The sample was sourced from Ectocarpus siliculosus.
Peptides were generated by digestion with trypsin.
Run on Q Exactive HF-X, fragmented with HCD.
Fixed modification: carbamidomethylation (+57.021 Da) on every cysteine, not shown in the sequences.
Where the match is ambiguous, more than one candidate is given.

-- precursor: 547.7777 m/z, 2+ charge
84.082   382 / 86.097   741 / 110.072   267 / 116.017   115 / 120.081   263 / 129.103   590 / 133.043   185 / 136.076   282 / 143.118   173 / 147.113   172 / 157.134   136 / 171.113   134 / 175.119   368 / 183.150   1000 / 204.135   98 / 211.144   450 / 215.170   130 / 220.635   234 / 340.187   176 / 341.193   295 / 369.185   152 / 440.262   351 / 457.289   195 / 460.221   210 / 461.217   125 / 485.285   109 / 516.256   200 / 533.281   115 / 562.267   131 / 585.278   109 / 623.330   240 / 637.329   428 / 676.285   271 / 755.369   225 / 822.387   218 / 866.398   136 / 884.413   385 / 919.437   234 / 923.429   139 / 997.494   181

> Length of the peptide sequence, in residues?
The peptide is 10 residues long.

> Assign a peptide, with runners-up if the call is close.
PLEAEVDHGK
Confidence: 99%

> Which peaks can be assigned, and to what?
| m/z | ion |
|---|---|
| 183.15 | a2 |
| 86.10 | Imm-L/I |
| 129.10 | y1-H2O |
| 211.14 | b2 |
| 884.41 | y8 |
| 84.08 | Imm-K-NH3 |
| 341.19 | y3 |
| 110.07 | Imm-H |
| 755.37 | y7 |
| 997.49 | y9 |
| 340.19 | b3 |
| 147.11 | y1 |
| 369.19 | y7-H2O++ |
| 866.40 | y8-H2O |
| 204.14 | y2 |

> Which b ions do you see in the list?
b2 and b3.

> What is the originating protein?
Uncharacterized protein (Esi_0366_0004, D7FZE3), residues 48 to 57; number of other genes with the same peptide: 3.

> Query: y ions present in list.
y1, y2, y3, y7, y8 and y9.

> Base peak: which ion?
m/z 183.150 corresponds to a2, i.e. the first 2 residues (PL), charge 1+, minus CO.